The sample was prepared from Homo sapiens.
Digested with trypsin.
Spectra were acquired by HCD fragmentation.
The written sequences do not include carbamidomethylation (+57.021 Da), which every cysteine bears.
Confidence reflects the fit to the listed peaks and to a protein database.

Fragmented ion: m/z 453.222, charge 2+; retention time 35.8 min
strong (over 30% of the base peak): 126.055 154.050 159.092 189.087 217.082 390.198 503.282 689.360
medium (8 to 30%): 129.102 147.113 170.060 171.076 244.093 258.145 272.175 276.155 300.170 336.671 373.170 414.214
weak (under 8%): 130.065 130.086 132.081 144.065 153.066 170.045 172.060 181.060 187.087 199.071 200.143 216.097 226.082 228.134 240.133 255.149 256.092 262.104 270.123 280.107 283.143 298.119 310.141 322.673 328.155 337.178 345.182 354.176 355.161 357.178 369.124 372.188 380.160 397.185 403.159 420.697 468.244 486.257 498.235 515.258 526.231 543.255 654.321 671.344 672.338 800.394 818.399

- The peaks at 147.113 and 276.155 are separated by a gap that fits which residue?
  The two peaks differ by 129.042; this matches glutamate (E), residue mass 129.043.

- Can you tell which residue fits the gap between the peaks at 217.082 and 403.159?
  A residue mass of 186.079, that of tryptophan (W), matches the observed gap of 186.077.

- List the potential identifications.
  SQ[+0.9840]WLNEK - 99%

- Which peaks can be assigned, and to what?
  129.102 -> y1-H2O | 130.086 -> y1-NH3 | 147.113 -> y1 | 159.092 -> imm(W) | 189.087 -> a2 | 199.071 -> b2-H2O | 216.097 -> int NE-CO | 217.082 -> b2 | 226.082 -> int NE-H2O | 228.134 -> int LN | 244.093 -> int NE | 258.145 -> y2-H2O | 272.175 -> int WL-CO | 276.155 -> y2 | 300.170 -> int WL | 336.671 -> y5-NH3++ | 345.182 -> y5++ | 357.178 -> int LNE | 372.188 -> y3-H2O | 373.170 -> y3-NH3 | 390.198 -> y3 | 403.159 -> b3 | 414.214 -> int WLN | 486.257 -> y4-NH3 | 498.235 -> b4-H2O | 503.282 -> y4 | 543.255 -> int Q[+0.9840]WLN | 671.344 -> y5-H2O | 672.338 -> y5-NH3 | 689.360 -> y5 | 800.394 -> y6-H2O | 818.399 -> y6

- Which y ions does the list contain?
  y1, y2, y3, y4, y5 and y6.